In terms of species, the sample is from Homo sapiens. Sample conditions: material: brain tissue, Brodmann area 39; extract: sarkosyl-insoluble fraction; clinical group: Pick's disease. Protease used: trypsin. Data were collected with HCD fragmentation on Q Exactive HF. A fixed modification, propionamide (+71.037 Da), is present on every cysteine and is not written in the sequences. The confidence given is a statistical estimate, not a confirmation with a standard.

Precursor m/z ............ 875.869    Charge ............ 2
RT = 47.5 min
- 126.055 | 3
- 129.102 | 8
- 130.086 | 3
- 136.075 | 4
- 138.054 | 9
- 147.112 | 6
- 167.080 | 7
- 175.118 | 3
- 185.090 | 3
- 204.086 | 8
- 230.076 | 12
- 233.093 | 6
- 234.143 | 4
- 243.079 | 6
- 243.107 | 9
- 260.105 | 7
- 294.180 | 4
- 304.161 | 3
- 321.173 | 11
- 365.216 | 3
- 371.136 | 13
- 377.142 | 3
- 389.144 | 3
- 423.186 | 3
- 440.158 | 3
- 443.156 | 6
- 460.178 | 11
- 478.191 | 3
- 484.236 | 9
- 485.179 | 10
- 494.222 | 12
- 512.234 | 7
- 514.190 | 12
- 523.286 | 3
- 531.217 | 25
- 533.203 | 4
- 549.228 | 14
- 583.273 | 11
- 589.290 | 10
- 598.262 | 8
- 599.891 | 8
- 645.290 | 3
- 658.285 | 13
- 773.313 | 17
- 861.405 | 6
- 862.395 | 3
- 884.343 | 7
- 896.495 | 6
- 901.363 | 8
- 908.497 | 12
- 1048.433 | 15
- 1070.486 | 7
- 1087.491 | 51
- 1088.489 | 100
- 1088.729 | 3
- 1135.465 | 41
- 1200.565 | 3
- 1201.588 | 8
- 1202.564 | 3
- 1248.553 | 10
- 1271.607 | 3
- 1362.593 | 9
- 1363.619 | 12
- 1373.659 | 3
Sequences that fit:
  EMQNLSFQDCYSSK [high, 90%]
Calculated monoisotopic mass: 1749.7338 Da
Matched intensity: 33%
Bonds covered: 11 of 13
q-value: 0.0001
Protein match: Enoyl-CoA hydratase, mitochondrial (ECHS1, P30084)
Precursor neutral mass: 1749.723 Da
Annotated peaks:
- 147.112: y1
- 234.143: y2
- 321.173: y3
- 484.236: y4
- 658.285: y5
- 773.313: y6
- 901.363: y7
- 1048.433: y8
- 1135.465: y9
- 1248.553: y10
- 1362.593: y11
- 389.144: b3
- 129.102: y1-H2O
- 130.086: y1-NH3
- 884.343: y7-NH3
- 243.079: b2-H2O
- 371.136: b3-H2O
- 485.179: b4-H2O
- 598.262: b5-H2O
- 233.093: a2
- 136.075: imm(Y)
Probable co-eluting peptide: DNFTAIPEGTNGVEER [z=2] - y1 175.118, b2 230.076, y2 304.161, b3 377.142, b4 478.191, b5 549.228, y5 589.290, y8 861.405, y10 1087.491, y12 1271.607